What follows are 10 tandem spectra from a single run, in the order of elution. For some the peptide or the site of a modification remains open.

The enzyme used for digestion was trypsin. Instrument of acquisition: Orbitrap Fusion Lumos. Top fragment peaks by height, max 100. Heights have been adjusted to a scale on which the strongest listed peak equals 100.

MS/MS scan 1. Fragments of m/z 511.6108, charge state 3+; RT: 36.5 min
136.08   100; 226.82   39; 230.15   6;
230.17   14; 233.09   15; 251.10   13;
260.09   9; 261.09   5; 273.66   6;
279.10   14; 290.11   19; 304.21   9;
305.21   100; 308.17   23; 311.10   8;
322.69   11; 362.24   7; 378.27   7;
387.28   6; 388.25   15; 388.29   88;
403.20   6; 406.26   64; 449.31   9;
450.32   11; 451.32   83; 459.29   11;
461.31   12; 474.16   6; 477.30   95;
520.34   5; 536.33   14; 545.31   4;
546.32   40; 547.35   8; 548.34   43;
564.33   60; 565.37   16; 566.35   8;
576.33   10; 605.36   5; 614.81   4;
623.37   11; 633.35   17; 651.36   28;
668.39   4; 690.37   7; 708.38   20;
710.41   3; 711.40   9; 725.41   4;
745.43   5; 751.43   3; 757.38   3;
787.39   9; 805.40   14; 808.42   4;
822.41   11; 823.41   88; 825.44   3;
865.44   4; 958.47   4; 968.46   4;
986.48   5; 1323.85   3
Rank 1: unidentified

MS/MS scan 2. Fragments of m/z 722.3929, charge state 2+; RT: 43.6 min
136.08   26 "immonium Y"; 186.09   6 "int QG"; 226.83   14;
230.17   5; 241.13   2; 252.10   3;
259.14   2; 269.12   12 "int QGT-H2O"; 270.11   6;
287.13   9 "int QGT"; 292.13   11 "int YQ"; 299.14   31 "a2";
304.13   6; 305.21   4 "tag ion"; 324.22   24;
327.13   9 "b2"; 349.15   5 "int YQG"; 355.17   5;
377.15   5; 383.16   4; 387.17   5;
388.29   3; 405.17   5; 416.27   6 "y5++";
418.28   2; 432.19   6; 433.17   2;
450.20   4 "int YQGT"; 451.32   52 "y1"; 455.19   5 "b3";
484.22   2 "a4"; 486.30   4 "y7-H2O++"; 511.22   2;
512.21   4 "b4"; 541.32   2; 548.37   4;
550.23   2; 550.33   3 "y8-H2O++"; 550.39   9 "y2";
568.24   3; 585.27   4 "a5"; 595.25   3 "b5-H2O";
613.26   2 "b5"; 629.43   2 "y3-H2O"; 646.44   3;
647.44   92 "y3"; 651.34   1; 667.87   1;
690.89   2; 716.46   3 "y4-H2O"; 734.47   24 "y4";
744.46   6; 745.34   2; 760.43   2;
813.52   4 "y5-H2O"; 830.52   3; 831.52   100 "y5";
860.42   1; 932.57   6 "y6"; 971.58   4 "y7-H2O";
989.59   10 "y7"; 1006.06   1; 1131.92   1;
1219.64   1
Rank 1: YYQGTPSPVK[TMTpro]
Assignment confidence: confident
Also possible: none

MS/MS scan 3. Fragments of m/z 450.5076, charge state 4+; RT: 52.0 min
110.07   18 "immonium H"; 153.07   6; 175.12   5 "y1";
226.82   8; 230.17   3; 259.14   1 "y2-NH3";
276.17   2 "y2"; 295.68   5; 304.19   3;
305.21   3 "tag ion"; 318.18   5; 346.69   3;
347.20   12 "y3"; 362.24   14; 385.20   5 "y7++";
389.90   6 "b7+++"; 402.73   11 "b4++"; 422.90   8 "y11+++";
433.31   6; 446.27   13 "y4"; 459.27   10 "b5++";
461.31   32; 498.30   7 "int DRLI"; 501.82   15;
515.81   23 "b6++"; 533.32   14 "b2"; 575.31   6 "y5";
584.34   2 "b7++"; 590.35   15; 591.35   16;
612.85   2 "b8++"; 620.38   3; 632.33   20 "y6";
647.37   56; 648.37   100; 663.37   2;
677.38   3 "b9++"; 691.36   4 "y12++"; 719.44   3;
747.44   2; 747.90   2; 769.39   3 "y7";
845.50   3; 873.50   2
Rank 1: [TMTpro]-IDDRLIHGQ[Deamidated]VATR
Assignment confidence: confident
Also possible: none

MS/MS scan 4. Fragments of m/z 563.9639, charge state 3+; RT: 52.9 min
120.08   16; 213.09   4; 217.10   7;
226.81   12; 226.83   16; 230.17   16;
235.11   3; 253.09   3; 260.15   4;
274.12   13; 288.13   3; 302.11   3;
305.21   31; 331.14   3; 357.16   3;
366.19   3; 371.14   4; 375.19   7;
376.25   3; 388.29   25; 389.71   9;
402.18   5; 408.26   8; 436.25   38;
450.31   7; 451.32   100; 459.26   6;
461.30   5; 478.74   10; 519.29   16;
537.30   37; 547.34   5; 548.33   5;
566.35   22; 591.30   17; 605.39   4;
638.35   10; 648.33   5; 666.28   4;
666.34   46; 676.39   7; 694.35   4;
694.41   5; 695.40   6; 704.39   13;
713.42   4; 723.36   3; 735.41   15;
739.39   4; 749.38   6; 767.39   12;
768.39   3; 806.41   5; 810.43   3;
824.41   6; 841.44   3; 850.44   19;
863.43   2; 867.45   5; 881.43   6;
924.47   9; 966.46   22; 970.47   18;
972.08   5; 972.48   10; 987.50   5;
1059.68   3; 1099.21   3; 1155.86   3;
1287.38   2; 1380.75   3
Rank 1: no confident match

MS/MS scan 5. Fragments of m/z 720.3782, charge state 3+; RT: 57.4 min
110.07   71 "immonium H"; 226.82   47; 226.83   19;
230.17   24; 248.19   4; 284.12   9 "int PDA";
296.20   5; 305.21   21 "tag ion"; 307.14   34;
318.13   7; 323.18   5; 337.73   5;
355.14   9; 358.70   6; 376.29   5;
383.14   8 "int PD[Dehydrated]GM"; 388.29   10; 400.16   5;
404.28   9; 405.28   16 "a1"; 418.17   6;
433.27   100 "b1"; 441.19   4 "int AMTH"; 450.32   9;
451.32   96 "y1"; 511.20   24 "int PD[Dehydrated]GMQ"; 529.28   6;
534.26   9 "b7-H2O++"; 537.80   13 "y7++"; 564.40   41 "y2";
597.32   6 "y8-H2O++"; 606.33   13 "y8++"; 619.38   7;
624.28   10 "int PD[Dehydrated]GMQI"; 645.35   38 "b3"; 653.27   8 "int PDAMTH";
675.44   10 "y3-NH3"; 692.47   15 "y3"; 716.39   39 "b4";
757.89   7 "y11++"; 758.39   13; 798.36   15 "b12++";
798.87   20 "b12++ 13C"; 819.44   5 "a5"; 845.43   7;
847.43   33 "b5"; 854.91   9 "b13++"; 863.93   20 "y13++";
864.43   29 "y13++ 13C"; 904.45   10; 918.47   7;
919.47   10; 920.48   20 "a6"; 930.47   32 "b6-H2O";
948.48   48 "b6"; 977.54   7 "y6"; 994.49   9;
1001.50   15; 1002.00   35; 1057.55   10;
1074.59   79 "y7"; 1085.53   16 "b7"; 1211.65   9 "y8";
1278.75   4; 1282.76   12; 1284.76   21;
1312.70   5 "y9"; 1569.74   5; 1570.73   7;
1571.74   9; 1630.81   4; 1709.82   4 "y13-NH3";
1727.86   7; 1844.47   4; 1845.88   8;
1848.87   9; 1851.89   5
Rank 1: [TMTpro]-QPDAMTHPD[Dehydrated]GMQIK[TMTpro]
Assignment confidence: fairly confident
Also possible: none

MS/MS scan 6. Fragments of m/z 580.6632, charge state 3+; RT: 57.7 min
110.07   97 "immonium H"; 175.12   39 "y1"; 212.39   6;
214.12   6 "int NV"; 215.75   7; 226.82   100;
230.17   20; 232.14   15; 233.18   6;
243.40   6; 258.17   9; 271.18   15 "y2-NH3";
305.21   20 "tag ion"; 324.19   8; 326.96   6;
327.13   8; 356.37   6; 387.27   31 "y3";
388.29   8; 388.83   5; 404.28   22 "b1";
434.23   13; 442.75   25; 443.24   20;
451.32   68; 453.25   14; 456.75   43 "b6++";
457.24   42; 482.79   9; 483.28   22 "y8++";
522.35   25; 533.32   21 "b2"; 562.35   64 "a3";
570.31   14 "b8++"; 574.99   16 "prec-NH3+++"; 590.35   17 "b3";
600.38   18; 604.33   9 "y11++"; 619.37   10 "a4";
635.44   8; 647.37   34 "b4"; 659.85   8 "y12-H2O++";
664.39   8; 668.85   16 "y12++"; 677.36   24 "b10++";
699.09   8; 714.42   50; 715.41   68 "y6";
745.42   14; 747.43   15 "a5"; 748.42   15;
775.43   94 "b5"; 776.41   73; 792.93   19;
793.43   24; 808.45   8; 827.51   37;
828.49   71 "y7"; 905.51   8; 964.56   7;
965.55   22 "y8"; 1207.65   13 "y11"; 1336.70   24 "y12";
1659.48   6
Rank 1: [TMTpro]-VEGGQHLNVN[Deamidated]VLR
Assignment confidence: tentative
Also possible: [TMTpro]-VEGGQHLN[Deamidated]VNVLR [doubtful]
The doubt is over which residue is modified.

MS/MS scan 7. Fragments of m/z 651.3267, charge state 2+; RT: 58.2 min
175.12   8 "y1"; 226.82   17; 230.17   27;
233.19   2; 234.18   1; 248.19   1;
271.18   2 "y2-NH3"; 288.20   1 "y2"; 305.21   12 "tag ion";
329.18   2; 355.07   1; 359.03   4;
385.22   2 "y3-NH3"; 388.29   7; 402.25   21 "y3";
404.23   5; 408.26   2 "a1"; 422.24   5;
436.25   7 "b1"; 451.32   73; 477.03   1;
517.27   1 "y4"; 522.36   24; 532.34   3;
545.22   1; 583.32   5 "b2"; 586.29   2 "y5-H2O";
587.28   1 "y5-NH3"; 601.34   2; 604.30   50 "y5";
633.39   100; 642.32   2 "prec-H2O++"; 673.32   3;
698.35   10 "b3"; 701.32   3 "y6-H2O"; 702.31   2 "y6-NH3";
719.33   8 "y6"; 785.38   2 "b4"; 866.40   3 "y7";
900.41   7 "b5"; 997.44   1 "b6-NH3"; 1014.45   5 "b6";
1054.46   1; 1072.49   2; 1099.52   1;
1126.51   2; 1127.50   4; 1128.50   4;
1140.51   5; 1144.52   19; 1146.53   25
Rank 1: [TMTpro]-MFN[Deamidated]SDNLR
Assignment confidence: confident
Also possible: none

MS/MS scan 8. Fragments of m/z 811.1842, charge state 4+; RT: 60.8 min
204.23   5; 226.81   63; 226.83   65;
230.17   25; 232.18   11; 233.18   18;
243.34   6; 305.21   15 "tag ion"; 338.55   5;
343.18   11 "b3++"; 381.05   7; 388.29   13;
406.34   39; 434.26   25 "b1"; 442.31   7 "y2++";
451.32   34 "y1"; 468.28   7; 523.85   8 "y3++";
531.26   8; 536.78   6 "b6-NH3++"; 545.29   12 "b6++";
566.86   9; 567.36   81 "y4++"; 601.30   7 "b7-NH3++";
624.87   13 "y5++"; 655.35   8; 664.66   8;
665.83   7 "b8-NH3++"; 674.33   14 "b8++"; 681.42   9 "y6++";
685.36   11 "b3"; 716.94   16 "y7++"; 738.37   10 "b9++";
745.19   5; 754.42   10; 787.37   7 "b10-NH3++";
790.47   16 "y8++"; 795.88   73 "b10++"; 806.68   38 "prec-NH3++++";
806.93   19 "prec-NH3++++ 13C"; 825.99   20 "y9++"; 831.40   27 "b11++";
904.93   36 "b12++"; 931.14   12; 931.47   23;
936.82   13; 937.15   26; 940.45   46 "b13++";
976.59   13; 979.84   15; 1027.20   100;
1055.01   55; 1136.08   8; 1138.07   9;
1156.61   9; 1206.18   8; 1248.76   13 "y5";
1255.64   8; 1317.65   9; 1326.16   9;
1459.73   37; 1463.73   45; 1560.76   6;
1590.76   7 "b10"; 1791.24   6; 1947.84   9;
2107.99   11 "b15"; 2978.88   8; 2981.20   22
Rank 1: [TMTpro]-EHNFTREEQDAFAIDSYK[TMTpro]K[TMTpro] as its M+1 isotope
Assignment confidence: confident
Also possible: none

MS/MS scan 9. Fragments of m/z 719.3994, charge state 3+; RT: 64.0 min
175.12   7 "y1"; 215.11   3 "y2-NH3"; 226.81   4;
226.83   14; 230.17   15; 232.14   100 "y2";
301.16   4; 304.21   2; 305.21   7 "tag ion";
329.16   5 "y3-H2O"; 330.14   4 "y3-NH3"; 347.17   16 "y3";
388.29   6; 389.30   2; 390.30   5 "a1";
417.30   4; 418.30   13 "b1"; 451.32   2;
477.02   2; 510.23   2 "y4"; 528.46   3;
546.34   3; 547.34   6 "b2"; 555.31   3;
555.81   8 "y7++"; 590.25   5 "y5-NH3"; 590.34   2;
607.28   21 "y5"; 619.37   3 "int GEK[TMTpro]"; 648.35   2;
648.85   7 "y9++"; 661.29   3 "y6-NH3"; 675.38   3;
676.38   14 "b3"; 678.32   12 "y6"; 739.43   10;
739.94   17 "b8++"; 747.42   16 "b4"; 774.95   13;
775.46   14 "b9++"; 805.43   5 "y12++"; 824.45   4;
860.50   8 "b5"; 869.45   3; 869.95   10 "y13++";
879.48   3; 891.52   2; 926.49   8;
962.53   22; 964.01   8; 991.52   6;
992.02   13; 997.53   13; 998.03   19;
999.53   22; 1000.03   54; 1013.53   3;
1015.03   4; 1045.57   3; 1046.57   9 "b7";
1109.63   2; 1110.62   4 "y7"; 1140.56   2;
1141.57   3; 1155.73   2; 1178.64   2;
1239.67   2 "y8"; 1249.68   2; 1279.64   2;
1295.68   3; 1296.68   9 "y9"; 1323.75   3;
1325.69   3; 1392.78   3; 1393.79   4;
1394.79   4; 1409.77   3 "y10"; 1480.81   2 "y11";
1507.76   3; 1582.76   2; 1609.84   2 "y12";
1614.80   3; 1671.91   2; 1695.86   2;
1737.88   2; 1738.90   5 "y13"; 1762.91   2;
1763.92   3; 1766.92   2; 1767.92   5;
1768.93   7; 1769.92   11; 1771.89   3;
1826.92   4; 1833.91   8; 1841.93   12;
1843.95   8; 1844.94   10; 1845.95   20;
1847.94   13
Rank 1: [TMTpro]-IEEALGEK[TMTpro]APYN[Deamidated]GR
Assignment confidence: confident
Also possible: none

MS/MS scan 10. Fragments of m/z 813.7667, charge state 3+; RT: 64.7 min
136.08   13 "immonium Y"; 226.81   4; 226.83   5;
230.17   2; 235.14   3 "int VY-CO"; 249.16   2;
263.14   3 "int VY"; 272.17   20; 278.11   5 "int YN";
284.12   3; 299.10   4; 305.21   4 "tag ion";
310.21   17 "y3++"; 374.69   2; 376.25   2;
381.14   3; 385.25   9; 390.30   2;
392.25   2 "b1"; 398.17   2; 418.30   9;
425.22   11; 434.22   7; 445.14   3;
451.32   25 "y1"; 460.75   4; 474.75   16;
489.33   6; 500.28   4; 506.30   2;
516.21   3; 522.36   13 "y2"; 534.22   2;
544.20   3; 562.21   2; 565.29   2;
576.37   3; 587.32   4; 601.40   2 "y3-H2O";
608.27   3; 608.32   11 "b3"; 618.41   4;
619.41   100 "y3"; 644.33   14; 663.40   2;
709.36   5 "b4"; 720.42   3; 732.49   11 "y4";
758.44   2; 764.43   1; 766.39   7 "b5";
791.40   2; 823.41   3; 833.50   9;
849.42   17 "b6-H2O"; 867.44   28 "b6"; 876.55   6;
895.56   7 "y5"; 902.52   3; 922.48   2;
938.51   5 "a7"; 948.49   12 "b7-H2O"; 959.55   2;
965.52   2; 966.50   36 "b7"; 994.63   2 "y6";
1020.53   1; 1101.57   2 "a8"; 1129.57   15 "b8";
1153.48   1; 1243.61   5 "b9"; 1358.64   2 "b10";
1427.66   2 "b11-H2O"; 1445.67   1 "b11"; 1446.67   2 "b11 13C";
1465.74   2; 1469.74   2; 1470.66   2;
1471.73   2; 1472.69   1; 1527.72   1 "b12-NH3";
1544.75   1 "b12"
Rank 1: [TMTpro]-STDTGTVYNN[Deamidated]SVYIPAK[TMTpro]
Assignment confidence: fairly confident
Also possible: [TMTpro]-STDTGTVYN[Deamidated]NSVYIPAK[TMTpro] [doubtful]
The doubt is over which residue is modified.